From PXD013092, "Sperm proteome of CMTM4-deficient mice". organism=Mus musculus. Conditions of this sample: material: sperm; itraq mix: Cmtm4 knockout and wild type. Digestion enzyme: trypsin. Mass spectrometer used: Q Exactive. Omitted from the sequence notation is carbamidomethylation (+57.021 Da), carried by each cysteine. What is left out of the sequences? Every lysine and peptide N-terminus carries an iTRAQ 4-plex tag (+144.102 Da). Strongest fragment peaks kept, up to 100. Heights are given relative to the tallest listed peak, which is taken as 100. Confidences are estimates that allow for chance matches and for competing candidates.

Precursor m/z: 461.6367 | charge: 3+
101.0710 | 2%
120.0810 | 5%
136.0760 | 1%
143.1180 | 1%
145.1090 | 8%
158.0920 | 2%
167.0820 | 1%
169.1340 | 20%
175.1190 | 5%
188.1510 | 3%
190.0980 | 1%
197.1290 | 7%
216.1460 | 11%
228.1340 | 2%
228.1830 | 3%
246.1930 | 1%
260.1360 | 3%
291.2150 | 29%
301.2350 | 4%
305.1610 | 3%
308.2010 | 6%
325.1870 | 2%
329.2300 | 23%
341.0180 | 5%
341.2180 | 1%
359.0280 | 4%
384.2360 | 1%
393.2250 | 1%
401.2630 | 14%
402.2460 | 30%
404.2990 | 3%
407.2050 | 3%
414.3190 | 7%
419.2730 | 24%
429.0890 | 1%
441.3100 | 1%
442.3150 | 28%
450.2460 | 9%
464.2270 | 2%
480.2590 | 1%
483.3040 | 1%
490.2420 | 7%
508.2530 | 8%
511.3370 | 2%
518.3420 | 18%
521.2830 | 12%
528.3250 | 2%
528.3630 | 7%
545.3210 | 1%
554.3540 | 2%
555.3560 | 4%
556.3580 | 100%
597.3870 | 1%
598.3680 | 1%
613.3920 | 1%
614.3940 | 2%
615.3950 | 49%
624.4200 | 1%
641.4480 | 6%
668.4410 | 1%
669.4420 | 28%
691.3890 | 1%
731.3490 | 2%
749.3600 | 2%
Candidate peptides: {"ALLNLVPVQK": "99%"}
Formula: C59[13C]6H115N15[15N]2O15
Calculated monoisotopic mass: 1381.8901 Da
Precursor mass error: -1.3 ppm
Backbone bonds with an ion: 9 of 9
Taxon: Mus musculus
Stretches of unproven order: none
Explained peaks: {"y1": 291.2150, "y2": 419.2730, "y3": 518.3420, "y4": 615.3950, "y4++": 308.2010, "b1": 216.1460, "b2": 329.2300, "b3": 442.3150, "b4": 556.3580, "b5": 669.4420, "y2-H2O": 401.2630, "y2-NH3": 402.2460, "y4-H2O": 597.3870, "y4-NH3": 598.3680, "a1": 188.1510, "a2": 301.2350, "a3": 414.3190, "a4": 528.3630, "a5": 641.4480, "internal VP-CO": 169.1340, "internal VP": 197.1290, "internal LN": 228.1340, "internal PVQ": 325.1870, "internal LLN": 341.2180, "imm Q": 101.0710, "whole tag": 145.1090}